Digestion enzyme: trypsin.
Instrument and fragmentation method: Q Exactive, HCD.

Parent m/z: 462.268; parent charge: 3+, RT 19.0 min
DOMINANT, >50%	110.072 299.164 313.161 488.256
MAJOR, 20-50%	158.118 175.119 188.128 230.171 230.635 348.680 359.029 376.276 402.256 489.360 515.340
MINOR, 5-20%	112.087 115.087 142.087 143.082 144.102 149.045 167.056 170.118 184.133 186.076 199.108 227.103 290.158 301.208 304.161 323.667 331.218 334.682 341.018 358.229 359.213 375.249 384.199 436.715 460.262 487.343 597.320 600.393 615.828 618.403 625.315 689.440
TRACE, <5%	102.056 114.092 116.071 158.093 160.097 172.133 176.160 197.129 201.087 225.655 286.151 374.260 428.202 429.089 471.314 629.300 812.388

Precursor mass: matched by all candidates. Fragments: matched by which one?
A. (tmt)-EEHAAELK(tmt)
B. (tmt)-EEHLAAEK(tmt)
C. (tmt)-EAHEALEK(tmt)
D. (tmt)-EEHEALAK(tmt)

(tmt)-EEHAAELK(tmt), choice A. Matches (b and y ions) = 10 for A, 5 for B, 6 for C and 5 for D.

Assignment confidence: 99%
Explained peaks:
y1 376.276
y2 489.360
y3 618.403
y4 689.440
b1 359.213
b2 488.256
b3 625.315
b3++ 313.161
b4++ 348.680
b5++ 384.199
y3-H2O 600.393
a1 331.218
a2 460.262
a3 597.320
int. AA-CO 115.087
int. AA 143.082
int. AE 201.087
imm. E 102.056
imm. H 110.072
whole tag 230.171